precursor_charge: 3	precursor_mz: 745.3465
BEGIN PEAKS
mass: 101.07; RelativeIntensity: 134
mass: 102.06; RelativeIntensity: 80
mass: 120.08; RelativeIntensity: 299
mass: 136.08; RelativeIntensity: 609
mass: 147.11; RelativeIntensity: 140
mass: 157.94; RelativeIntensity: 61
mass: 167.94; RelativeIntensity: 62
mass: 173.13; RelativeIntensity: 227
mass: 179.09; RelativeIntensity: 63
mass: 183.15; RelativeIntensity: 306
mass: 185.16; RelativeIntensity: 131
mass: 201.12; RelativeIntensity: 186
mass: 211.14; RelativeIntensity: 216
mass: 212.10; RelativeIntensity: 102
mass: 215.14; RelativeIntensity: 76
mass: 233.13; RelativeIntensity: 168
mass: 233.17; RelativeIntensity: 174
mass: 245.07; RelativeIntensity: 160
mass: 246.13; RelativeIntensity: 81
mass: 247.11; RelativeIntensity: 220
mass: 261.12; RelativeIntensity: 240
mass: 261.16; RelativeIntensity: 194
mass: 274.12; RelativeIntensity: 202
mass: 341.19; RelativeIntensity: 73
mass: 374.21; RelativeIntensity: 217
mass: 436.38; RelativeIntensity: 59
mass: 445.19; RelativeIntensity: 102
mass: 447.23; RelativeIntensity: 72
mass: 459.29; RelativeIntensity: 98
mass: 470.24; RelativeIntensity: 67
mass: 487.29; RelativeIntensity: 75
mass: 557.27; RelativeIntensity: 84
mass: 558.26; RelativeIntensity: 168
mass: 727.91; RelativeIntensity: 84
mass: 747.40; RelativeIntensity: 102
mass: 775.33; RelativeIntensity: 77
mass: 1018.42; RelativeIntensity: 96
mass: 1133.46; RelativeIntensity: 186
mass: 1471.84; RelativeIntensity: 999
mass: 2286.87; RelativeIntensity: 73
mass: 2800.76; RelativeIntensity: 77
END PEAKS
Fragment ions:
| m/z | ion |
|---|---|
| 136.08 | imm Y |
| 261.12 | b2 |
| 374.21 | b3 |
| 1133.46 | y9 |
| 233.13 | a2 |
| 147.11 | y1 |
| 445.19 | y7++ |
| 1018.42 | y8 |
| 102.06 | imm E |
| 775.33 | y6 |
| 487.29 | b4 |
| 341.19 | y3 |
| 470.24 | y4 |
Candidate: YPIISIEDGLDENDW[Trp->Kynurenin]EGHK [85%]
Molecular formula: C98H144N24O36 | Precursor mass error: +0.1 ppm | Matched intensity: 31% | Backbone bonds with an ion: 10 of 18 | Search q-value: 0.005 | Protein match: Enolase (eno, P37869) | Order not fixed by the main ion series: Y1-P2, S5-L10, D14-W15, G17-H18

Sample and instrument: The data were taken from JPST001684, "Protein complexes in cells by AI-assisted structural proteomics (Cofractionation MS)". The sample was taken from Bacillus subtilis subsp. subtilis str. 168. The sample: strain: 168. Protease: trypsin. The measurements were made on Q Exactive.